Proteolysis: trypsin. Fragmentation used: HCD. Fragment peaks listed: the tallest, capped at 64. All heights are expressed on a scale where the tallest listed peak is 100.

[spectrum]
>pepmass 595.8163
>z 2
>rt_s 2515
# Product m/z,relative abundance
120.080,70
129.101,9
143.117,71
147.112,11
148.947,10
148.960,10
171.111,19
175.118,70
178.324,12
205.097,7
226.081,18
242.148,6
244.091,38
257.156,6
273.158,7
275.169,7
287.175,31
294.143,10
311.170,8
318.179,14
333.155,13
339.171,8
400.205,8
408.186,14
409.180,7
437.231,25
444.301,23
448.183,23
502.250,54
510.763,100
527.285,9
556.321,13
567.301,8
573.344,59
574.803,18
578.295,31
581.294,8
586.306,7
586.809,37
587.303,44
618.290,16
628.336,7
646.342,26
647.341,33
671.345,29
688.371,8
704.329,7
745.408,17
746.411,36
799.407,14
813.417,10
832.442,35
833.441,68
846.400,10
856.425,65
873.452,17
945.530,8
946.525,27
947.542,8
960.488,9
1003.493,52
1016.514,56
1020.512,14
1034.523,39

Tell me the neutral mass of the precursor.
1189.618 Da, obtained as 2 × (m/z − 1.00728).

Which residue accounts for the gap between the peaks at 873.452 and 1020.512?
The observed gap, 147.060, agrees with the residue mass of phenylalanine (F), 147.068.

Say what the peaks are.
y1 +R (175.118); y3 +LR (444.301); y4 +E (573.344); y5 +D (688.371); y7 +GQ (873.452); y7(2+) (437.231); y8 +F (1020.512); y8(2+) (510.763); y9(2+) +I (567.301); b2 +GI (171.111); b3 +F (318.179); b6 +GQD (618.290); b9 +ELR (1016.514); y4-NH3 (556.321); y5-NH3 (671.345); y6-NH3 (799.407); y6-NH3(2+) (400.205); y7-NH3 (856.425); y8-NH3 (1003.493); y8-NH3(2+) (502.250); a2 (143.117); precursor-H2O(2+) (586.809); precursor-NH3(2+) (587.303); internal FG (205.097); internal QD (244.091); internal FGQ (333.155); internal FGQD (448.183); immonium F (120.080)

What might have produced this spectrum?
#1 GIFGQDELRR, 99%